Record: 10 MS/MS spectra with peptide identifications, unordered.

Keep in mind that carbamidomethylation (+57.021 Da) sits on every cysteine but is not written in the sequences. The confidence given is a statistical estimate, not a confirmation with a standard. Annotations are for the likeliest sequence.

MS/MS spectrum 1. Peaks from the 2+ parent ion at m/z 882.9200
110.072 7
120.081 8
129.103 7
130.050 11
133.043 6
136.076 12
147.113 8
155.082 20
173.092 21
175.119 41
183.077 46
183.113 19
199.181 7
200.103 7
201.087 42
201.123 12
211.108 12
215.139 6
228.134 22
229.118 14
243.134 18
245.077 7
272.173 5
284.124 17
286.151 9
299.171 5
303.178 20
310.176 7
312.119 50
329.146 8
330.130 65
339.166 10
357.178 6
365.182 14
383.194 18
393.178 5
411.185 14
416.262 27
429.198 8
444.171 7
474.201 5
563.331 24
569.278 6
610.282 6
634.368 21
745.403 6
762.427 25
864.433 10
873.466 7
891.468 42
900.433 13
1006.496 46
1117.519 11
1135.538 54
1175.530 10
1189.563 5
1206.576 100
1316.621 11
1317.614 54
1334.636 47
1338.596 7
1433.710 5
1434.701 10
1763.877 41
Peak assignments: 175.119 = y1 +R, 303.178 = y2 +Q, 900.433 = y7, 1175.530 = y10 +GSM, 1338.596 = y11 +Y, 243.134 = b2 +IE, 286.151 = y2-NH3, 215.139 = a2, 110.072 = immonium H, 120.081 = immonium F, 136.076 = immonium Y
Proposed sequence: IEIAYGSMPESHFQR
Conf.: highly likely
Share of listed intensity explained: 12%; Order not fixed by the main ion series: I1-E2, I3-A4, G6-M8, P9-F13

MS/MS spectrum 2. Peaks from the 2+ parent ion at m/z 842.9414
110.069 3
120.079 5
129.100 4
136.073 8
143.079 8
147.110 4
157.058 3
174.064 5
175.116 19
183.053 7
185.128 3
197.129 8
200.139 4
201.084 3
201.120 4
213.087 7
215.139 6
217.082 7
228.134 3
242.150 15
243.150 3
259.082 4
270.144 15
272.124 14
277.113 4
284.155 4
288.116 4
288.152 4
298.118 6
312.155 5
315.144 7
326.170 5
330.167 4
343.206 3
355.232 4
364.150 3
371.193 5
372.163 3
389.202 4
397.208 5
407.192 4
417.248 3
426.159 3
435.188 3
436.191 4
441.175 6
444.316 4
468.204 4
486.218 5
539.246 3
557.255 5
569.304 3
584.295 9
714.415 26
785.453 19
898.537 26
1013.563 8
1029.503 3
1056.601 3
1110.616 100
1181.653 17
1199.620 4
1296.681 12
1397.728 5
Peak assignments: 175.116 = y1 +R, 417.248 = y3 +LE, 714.415 = y6 +PTV, 785.453 = y7 +A, 898.537 = y8 +I, 1013.563 = y9 +D, 1110.616 = y10 +P, 1181.653 = y11 +A, 1296.681 = y12 +D, 1397.728 = y13 +T, 389.202 = b4, 157.058 = b2-H2O, 270.144 = b3-H2O, 371.193 = b4-H2O, 486.218 = b5-H2O, 557.255 = b6-H2O, 185.128 = int(IA), 197.129 = int(LT-H2O), 213.087 = int(PD), 215.139 = int(LT), 217.082 = int(TD), 312.155 = int(LTD-H2O), 326.170 = int(PDI), 330.167 = int(LTD), 397.208 = int(APDI)
Proposed sequence: SSLTDAPDIAPTVLER
Conf.: almost certain
Share of listed intensity explained: 63%; Order not fixed by the main ion series: S1-L3, P11-V13, L14-E15

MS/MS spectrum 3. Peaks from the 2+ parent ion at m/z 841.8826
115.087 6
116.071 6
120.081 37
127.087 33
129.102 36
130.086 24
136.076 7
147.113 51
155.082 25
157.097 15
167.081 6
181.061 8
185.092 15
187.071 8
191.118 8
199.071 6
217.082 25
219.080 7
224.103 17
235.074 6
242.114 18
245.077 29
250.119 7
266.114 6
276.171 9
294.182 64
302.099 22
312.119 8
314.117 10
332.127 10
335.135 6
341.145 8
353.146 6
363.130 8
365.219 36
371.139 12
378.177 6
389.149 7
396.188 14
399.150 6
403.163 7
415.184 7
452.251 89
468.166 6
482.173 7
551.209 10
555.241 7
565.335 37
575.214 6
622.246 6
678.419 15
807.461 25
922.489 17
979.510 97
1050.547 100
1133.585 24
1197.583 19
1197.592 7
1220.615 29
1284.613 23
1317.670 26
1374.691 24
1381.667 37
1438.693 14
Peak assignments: 147.113 = y1 +K, 294.182 = y2 +F, 365.219 = y3 +A, 452.251 = y4 +S, 565.335 = y5 +L, 678.419 = y6 +L, 807.461 = y7 +E, 922.489 = y8 +D, 979.510 = y9 +G, 1050.547 = y10 +A, 1197.583 = y11 +M[Oxidation], 1284.613 = y12 +S, 1381.667 = y13 +P, 1438.693 = y14 +G, 245.077 = b2 +DE, 302.099 = b3 +G, 399.150 = b4 +P, 129.102 = y1-H2O, 130.086 = y1-NH3, 276.171 = y2-H2O, 1133.585 = y11-CH4SO, 1220.615 = y12-CH4SO, 1317.670 = y13-CH4SO, 1374.691 = y14-CH4SO, 217.082 = a2, 127.087 = int(GP-CO), 155.082 = int(GP), 157.097 = int(PS-CO), 167.081 = int(PS-H2O), 185.092 = int(PS), 187.071 = int(EG), 219.080 = int(M[Oxidation]A), 224.103 = int(GPS-H2O), 235.074 = int(SM[Oxidation]), 242.114 = int(GPS), 314.117 = int(PSM[Oxidation]-H2O), 332.127 = int(PSM[Oxidation]), 389.149 = int(GPSM[Oxidation]), 403.163 = int(PSM[Oxidation]A), 415.184 = int(GDEL), 575.214 = int(PSM[Oxidation]AGD), 120.081 = immonium F
Proposed sequence: DEGPSM[Oxidation]AGDELLSAFK
Conf.: almost certain
Share of listed intensity explained: 87%; Order not fixed by the main ion series: D1-E2

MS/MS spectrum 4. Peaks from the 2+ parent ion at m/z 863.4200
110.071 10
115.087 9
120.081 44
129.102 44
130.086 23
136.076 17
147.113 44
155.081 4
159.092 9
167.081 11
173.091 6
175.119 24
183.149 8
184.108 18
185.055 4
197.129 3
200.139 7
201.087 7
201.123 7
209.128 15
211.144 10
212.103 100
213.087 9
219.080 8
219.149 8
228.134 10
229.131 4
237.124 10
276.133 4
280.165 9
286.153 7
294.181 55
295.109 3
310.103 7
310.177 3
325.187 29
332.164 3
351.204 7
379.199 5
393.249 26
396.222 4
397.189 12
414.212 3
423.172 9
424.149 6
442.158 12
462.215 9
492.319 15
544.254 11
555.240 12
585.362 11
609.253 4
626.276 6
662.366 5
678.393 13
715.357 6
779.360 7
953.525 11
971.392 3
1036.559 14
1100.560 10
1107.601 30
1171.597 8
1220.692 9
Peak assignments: 147.113 = y1 +K, 294.181 = y2 +F, 393.249 = y3 +V, 492.319 = y4 +V, 678.393 = y5 +W, 953.525 = y7 +FQ, 1100.560 = y8 +M[Oxidation], 1171.597 = y9 +A, 442.158 = b4, 555.240 = b5 +L, 626.276 = b6 +A, 129.102 = y1-H2O, 130.086 = y1-NH3, 1036.559 = y8-CH4SO, 1107.601 = y9-CH4SO, 310.103 = b3-H2O, 424.149 = b4-H2O, 609.253 = b6-NH3, 325.187 = int(PNL), 332.164 = int(LAM[Oxidation]), 396.222 = int(PNLA), 414.212 = int(QWV), 423.172 = int(M[Oxidation]FQ), 462.215 = int(FQW), 120.081 = immonium F, 159.092 = immonium W
Proposed sequence: DDPNLAM[Oxidation]FQWVVFK
Conf.: almost certain
Share of listed intensity explained: 52%; Order not fixed by the main ion series: D1-N4, F8-Q9

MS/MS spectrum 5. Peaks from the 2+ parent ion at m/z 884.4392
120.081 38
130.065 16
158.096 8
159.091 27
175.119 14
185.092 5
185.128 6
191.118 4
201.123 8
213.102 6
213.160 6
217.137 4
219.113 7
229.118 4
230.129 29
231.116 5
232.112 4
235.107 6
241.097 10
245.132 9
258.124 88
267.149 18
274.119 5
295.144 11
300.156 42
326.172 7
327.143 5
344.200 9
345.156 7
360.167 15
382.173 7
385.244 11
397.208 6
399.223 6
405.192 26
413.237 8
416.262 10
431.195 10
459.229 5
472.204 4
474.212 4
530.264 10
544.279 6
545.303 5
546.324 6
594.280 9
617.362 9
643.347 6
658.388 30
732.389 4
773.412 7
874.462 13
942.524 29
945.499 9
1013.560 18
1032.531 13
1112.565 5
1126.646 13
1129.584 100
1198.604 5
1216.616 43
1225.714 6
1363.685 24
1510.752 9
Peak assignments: 175.119 = y1 +R, 416.262 = y3 +QL, 545.303 = y4 +E, 658.388 = y5 +I, 773.412 = y6 +D, 874.462 = y7 +T, 945.499 = y8 +A, 1032.531 = y9 +S, 1129.584 = y10 +P, 1216.616 = y11 +S, 1363.685 = y12 +F, 1510.752 = y13 +F, 258.124 = b2 +WA, 405.192 = b3 +F, 1112.565 = y10-NH3, 1198.604 = y11-H2O, 230.129 = a2, 185.092 = int(SP), 191.118 = int(AF-CO), 201.123 = int(DI-CO), 219.113 = int(AF), 229.118 = int(DI), 235.107 = int(FS), 267.149 = int(FF-CO), 295.144 = int(FF), 382.173 = int(FFS), 472.204 = int(PSATD), 120.081 = immonium F, 159.091 = immonium W
Proposed sequence: WAFFSPSATDIEQLR
Conf.: almost certain
Share of listed intensity explained: 63%; Order not fixed by the main ion series: W1-A2, Q13-L14

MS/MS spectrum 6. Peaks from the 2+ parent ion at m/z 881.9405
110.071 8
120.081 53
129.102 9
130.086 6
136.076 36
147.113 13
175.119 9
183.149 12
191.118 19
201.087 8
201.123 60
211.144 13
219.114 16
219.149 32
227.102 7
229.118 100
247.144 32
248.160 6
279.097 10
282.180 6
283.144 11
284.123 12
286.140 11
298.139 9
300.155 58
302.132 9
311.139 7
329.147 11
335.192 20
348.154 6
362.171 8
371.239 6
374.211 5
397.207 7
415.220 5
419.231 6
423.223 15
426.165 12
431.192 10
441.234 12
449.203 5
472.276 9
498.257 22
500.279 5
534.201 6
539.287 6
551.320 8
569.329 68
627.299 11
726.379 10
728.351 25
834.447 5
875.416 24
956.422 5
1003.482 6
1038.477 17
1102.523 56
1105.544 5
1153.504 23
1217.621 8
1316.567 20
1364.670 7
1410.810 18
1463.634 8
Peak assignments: 147.113 = y1 +K, 472.276 = y4 +PLD, 569.329 = y5 +P, 1102.523 = y9, 247.144 = b2 +VF, 129.102 = y1-H2O, 130.086 = y1-NH3, 551.320 = y5-H2O, 219.149 = a2, 362.171 = int(FVD), 415.220 = int(VDSI), 423.223 = int(PPLD), 449.203 = int(FVDS), 534.201 = int(PEFC), 120.081 = immonium F
Proposed sequence: VFVDSIPEFCPPLDK
Conf.: highly likely
Share of listed intensity explained: 30%; Order not fixed by the main ion series: V1-F2, V3-I6, P7-C10, P12-D14

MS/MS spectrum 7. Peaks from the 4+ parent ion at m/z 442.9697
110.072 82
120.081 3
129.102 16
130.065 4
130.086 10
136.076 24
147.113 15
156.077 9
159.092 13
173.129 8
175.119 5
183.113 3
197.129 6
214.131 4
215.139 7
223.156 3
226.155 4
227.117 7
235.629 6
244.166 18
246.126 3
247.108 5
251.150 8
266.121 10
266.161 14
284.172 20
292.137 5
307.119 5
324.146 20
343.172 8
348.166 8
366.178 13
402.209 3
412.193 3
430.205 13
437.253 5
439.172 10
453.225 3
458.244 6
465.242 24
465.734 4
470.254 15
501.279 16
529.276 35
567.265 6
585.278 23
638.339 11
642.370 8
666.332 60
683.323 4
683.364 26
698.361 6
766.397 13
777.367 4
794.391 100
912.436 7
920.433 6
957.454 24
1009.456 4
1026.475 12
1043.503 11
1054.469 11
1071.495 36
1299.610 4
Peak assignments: 147.113 = y1 +K, 284.172 = y2 +H, 470.254 = y3 +W, 235.629 = y3++, 585.278 = y4 +D, 698.361 = y5 +L, 214.131 = b2 +RG, 343.172 = b3 +E, 430.205 = b4 +S, 529.276 = b5 +V, 666.332 = b6 +H, 794.391 = b7 +Q, 957.454 = b8 +Y, 1071.495 = b9 +N, 1299.610 = b11 +LD, 129.102 = y1-H2O, 130.086 = y1-NH3, 266.161 = y2-H2O, 453.225 = y3-NH3, 227.117 = y3-NH3++, 567.265 = y4-H2O, 412.193 = b4-H2O, 777.367 = b7-NH3, 1054.469 = b9-NH3, 402.209 = a4, 501.279 = a5, 638.339 = a6, 766.397 = a7, 1043.503 = a9, 324.146 = int(WH), 439.172 = int(DWH), 110.072 = immonium H, 136.076 = immonium Y, 159.092 = immonium W
Proposed sequence: RGESVHQYNLDWHK
Conf.: almost certain
Share of listed intensity explained: 73%; Order not fixed by the main ion series: R1-G2

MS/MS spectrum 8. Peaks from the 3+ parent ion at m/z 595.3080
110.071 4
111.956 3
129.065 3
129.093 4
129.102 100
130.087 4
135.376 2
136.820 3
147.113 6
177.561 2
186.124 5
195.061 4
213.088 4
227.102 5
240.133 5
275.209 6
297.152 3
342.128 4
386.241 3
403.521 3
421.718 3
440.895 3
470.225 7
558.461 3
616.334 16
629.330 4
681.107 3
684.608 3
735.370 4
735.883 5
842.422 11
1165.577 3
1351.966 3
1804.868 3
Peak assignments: 147.113 = y1 +K, 275.209 = y2 +K, 616.334 = y5 +PDE, 842.422 = y7 +PE, 421.718 = y7++, 629.330 = y11++, 735.370 = y13++ +PD, 129.102 = y1-H2O, 130.087 = y1-NH3, 386.241 = y3-H2O, 297.152 = b3-H2O, 342.128 = int(EPD), 470.225 = int(PDEK)
Proposed sequence: EGKPDSSIKPEPDEKK
Conf.: highly likely
Share of listed intensity explained: 70%; Order not fixed by the main ion series: E1-K3, P4-D5, S6-K9, P10-E11, P12-E14

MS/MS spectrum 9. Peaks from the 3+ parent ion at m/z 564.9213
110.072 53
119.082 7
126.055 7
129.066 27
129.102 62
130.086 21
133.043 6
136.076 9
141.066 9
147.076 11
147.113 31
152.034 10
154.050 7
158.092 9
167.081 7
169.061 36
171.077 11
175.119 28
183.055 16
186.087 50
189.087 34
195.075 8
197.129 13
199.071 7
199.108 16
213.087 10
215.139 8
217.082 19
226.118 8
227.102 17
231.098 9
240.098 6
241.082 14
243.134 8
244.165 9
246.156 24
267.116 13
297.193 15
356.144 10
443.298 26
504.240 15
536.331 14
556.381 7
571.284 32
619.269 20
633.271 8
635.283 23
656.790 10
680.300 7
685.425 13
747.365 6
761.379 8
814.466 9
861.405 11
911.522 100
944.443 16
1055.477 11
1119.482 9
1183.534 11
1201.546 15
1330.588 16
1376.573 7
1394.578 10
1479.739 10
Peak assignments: 175.119 = y1 +R, 246.156 = y2 +A, 504.240 = y4 +EE, 619.269 = y5 +D, 747.365 = y6 +K, 861.405 = y7 +N, 633.271 = y10++ +EQM[Oxidation], 1394.578 = y11 +E, 186.087 = b2 +GQ, 944.443 = y8-CH4SO, 1119.482 = y9-NH3, 1201.546 = y10-CH4SO, 1330.588 = y11-CH4SO, 1376.573 = y11-H2O, 169.061 = b2-NH3, 158.092 = a2
Proposed sequence: GQIEEQM[Oxidation]NKDEEAR
Conf.: almost certain
Share of listed intensity explained: 26%; Order not fixed by the main ion series: G1-Q2, E5-M7

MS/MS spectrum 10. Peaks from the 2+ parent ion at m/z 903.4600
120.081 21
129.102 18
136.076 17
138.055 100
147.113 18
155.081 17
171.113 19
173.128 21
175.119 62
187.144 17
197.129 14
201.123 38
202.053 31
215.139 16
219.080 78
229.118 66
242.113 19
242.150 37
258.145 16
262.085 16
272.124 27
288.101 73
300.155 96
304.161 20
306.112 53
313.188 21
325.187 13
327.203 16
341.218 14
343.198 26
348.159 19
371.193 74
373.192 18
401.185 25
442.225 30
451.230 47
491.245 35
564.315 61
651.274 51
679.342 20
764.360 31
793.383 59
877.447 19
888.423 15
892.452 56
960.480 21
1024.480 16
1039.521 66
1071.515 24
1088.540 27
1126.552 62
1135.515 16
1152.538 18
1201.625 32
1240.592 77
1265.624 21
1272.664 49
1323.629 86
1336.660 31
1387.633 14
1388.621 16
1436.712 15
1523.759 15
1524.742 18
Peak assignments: 147.113 = y1 +K, 491.245 = y4 +SQE, 651.274 = y5 +C, 764.360 = y6 +L, 877.447 = y7 +L, 1024.480 = y8 +M[Oxidation], 1152.538 = y9 +Q, 1265.624 = y10 +I, 1336.660 = y11 +A, 229.118 = b2 +VE, 300.155 = b3 +A, 371.193 = b4 +A, 129.102 = y1-H2O, 258.145 = y2-H2O, 960.480 = y8-CH4SO, 1088.540 = y9-CH4SO, 1135.515 = y9-NH3, 1201.625 = y10-CH4SO, 1272.664 = y11-CH4SO, 201.123 = a2, 343.198 = a4, 242.150 = int(AAV), 272.124 = int(EAA), 313.188 = int(AIQ)
Proposed sequence: VEAAVAIQM[Oxidation]LLCSQEK
Conf.: almost certain
Share of listed intensity explained: 37%; Order not fixed by the main ion series: V1-E2, S13-E15

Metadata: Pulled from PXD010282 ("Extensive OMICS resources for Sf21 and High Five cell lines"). Organisms in this study: Spodoptera frugiperda and Trichoplusia ni. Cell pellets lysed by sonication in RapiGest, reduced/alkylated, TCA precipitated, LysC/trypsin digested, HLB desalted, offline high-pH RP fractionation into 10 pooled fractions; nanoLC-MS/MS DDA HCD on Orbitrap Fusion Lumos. For digestion, trypsin was used. The peak lists were processed by MaxQuant, which moves fragments of known charge to their 1+ m/z.